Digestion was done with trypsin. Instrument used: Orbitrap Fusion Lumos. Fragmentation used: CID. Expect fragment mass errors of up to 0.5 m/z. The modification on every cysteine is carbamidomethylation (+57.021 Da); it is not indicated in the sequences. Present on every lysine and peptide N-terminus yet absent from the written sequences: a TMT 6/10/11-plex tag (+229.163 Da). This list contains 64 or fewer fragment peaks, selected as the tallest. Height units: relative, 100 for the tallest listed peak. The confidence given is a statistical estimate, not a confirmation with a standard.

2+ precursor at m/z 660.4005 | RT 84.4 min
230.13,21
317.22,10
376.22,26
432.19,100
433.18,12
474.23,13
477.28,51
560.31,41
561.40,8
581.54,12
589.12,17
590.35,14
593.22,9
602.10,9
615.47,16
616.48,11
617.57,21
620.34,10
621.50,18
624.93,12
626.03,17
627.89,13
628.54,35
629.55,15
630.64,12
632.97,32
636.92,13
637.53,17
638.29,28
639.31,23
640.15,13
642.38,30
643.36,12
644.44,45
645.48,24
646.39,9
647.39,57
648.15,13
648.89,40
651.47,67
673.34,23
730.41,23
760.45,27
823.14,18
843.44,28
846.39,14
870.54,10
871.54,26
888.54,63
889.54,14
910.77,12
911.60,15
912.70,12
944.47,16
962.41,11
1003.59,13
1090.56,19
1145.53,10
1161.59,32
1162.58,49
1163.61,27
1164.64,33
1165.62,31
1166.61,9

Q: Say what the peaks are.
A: 376.22 y1, 477.28 y2, 590.35 y3, 647.39 y4, 760.45 y5, 888.54 y6, 1003.59 y7, 317.22 b1, 432.19 b2, 560.31 b3, 673.34 b4, 730.41 b5, 843.44 b6, 944.47 b7, 870.54 y6-18, 871.54 y6-17, 651.47 precursor-18^2, 433.18 b2 13C, 561.40 b3 13C, 889.54 y6 13C

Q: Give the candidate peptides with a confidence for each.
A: SDQLGITK
Conf.: near certain
Other contenders: none

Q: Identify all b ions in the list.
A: b1, b2, b3, b4, b5, b6 and b7.

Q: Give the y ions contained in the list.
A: y1, y2, y3, y4, y5, y6 and y7.

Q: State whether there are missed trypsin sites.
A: It has none.